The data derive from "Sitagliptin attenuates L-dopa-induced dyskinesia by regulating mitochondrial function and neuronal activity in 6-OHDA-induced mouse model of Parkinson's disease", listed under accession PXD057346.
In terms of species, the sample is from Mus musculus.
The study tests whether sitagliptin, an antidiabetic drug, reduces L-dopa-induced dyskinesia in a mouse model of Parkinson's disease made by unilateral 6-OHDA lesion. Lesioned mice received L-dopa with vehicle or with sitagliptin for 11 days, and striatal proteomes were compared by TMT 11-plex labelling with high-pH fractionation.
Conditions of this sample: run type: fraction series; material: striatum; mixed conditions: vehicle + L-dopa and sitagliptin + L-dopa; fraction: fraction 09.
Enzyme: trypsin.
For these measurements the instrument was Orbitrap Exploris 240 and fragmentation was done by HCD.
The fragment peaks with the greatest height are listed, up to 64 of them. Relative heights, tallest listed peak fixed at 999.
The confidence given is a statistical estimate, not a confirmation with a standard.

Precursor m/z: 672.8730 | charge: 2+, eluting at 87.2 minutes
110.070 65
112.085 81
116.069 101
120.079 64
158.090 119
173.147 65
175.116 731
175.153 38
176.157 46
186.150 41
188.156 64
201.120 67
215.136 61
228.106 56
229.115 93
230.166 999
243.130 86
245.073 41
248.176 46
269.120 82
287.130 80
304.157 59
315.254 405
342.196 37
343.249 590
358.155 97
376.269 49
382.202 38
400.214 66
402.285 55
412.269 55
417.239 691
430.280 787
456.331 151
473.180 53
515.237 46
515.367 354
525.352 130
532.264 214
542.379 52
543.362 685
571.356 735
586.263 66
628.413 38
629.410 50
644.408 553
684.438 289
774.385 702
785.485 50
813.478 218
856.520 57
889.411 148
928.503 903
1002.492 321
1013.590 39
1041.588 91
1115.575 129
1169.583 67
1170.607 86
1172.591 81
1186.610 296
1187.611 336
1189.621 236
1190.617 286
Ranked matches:
1. [TMT6plex]-ILDLEDLER, 99%
Mods: a TMT 6/10/11-plex tag on the N-terminus
Calculated monoisotopic mass: 1343.7499 Da
Mass error: -13.7 ppm
Share of listed intensity explained: 67%
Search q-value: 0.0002
From protein: Disheveled-associated activator of morphogenesis 1 (Daam1, Q8BPM0)
Taxon: Mus musculus
Observed mass: 1343.731 Da
Order not shown by the fragments: none
Interpreted peaks:
* 230.166 = tag ion
* 928.503 = b6
* 571.356 = b3
* 175.116 = y1
* 774.385 = y6
* 417.239 = y3
* 543.362 = a3
* 343.249 = b1
* 315.254 = a1
* 1002.492 = y8
* 684.438 = b4
* 813.478 = b5
* 532.264 = y4
* 456.331 = b2
* 889.411 = y7
* 158.090 = y1-NH3
* 358.155 = internal DLE
* 229.115 = internal LD
* 1041.588 = b7
* 243.130 = internal LE
* 112.085 = immonium R-NH3
* 287.130 = y2-NH3
* 201.120 = internal LD-CO
* 400.214 = y3-NH3
* 215.136 = internal LE-CO
* 304.157 = y2
* 473.180 = internal DLED
* 785.485 = a5
* 515.237 = y4-NH3
* 245.073 = internal ED
* 1013.590 = a7
* 342.196 = internal LDL